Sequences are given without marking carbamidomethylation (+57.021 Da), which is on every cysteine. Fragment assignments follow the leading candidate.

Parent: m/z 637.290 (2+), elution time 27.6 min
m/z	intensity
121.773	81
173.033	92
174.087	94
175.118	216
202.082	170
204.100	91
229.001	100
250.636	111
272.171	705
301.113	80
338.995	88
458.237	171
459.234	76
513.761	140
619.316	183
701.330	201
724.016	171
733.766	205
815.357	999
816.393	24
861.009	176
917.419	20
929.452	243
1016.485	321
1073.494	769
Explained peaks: {"174.087": "a2", "175.118": "y1", "202.082": "b2", "272.171": "y2", "301.113": "QDG internal", "458.237": "y4", "701.330": "b7", "815.357": "y7"}
ID: NSGSLNQDGEPR (secure, 99%)
PTMs: none | Calculated mass: 1272.5695 Da | Intensity explained: 48% | Bonds covered: 6 of 11 | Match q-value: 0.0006 | Taxon: Drosophila melanogaster | Observed mass: 1272.565 Da | Stretches of unproven order: N1-S2, G3-L5, N6-Q7, G9-E10

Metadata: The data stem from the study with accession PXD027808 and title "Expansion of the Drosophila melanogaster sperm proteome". Source species: Drosophila melanogaster. Experimental condition: strain: w1118; material: sperm from seminal vesicles; time: 7 days old; medium: cornmeal medium. Proteins were digested with trypsin. Tandem mass spectra were obtained on Q Exactive.